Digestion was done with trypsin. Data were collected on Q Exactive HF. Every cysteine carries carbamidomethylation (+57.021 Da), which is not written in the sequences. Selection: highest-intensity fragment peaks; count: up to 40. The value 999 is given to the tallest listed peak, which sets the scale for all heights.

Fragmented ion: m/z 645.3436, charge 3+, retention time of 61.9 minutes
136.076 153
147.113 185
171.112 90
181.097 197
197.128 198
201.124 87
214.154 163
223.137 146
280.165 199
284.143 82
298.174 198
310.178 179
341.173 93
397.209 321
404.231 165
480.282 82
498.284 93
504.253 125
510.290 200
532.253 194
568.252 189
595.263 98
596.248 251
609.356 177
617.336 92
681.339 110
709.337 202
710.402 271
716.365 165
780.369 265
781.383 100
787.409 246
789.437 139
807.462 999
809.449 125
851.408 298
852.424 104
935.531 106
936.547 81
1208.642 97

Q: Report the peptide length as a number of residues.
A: 17 residues in total.

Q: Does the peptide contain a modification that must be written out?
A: Yes, specifically oxidation on M4.

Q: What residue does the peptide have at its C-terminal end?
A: Residue: lysine (K).

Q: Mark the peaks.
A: y1 +K 147.11, y2 +Y 310.18, y3 +S 397.21, y4 +L 510.29, y5 +V 609.36, y6 +T 710.40, y7 +P 807.46, y7^2 404.23, y7-18 789.44, b5-18 595.26, b5-17 596.25, b6-17 709.34, b7-17 780.37, b8-17 851.41, a2 214.15, internal LS 201.12, internal PTV-18 280.17, internal PTV 298.17, Imm-Y 136.08

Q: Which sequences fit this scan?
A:
1. QLSM(+15.99)HIAAMKPTVLSYK (confidence 0.90)

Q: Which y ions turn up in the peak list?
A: y1, y2, y3, y4, y5, y6 and y7.